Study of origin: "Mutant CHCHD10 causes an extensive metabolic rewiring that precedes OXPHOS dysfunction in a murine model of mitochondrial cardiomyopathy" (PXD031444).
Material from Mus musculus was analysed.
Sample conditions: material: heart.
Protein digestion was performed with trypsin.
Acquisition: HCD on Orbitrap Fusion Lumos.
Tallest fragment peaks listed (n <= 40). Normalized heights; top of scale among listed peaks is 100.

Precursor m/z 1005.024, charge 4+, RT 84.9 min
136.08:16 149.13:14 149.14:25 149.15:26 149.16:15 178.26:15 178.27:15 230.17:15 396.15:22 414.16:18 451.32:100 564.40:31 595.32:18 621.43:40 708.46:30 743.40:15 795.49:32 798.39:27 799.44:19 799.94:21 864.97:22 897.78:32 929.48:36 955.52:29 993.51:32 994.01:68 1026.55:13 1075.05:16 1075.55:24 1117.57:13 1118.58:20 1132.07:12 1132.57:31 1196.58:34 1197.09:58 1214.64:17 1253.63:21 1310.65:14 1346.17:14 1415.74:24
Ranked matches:
- (tmtpro)-TNNWVNRPPTLMEQYNEINAISTAC(cam)SSGLK(tmtpro) | 0.99
PTMs: a TMTpro tag on the N-terminus, carbamidomethylation on C25 and a TMTpro tag on K30 | Explained intensity: 67% | Bond coverage: 16 of 29 | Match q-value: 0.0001 | Taxon: Mus musculus | Neutral mass: 4016.067 Da | Order taken from the database: T1-R7, P8-L11, I18-I21, S22-T23
Matched peaks: 451.32 is y1; 994.01 is b14++ isotope; 1197.09 is b17++ isotope; 621.43 is y3; 929.48 is b13++; 1196.58 is b17++; 993.51 is b14++; 795.49 is y5; 1132.57 is b16++ isotope; 564.40 is y2; 708.46 is y4; 955.52 is y6; 1075.55 is b15++ isotope; 864.97 is b12++; 799.94 is b11++ isotope; 799.44 is b11++; 595.32 is b7++; 1214.64 is y9; 1075.05 is b15++; 136.08 is imm Y; 1026.55 is y7; 1132.07 is b16++